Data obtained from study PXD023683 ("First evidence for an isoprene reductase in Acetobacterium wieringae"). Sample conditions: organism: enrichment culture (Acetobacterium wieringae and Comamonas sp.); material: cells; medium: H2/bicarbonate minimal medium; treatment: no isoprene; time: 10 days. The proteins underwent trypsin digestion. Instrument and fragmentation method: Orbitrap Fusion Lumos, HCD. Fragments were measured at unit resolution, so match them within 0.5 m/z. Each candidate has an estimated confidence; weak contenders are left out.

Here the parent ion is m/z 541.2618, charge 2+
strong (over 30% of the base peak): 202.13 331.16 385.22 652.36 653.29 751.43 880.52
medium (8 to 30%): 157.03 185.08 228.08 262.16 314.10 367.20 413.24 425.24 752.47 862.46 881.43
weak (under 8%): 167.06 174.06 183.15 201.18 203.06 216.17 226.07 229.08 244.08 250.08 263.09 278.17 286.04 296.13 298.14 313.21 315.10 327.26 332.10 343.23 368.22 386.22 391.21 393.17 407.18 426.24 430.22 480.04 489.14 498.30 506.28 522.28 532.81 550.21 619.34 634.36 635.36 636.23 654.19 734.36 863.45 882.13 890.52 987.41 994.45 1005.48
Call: SNEVLNYDK (very strong, 99%)
Mods: none
Chemical formula: C46H72N12O18
Calculated mass: 1080.5088 Da
Matched intensity: 76%
Bonds covered: 6 of 8
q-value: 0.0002
Stretches of unproven order: L5-N6, D8-K9
Fragment annotation: a2 = 174.06, b2-NH3 = 185.08, b2 = 202.13, y2-H2O = 244.08, y2 = 262.16, b3-H2O = 313.21, b3-NH3 = 314.10, b3 = 331.16, y6-H2O²⁺ = 367.20, y3-H2O = 407.18, b4-NH3 = 413.24, y3 = 425.24, y3+i = 426.24, b4 = 430.22, y4-NH3 = 522.28, y5-H2O = 634.36, y5-NH3 = 635.36, y5 = 652.36, y5+i = 653.29, y6-NH3 = 734.36, y6 = 751.43, y6+i = 752.47, y7-H2O = 862.46, y7 = 880.52, y7+i = 881.43, y8 = 994.45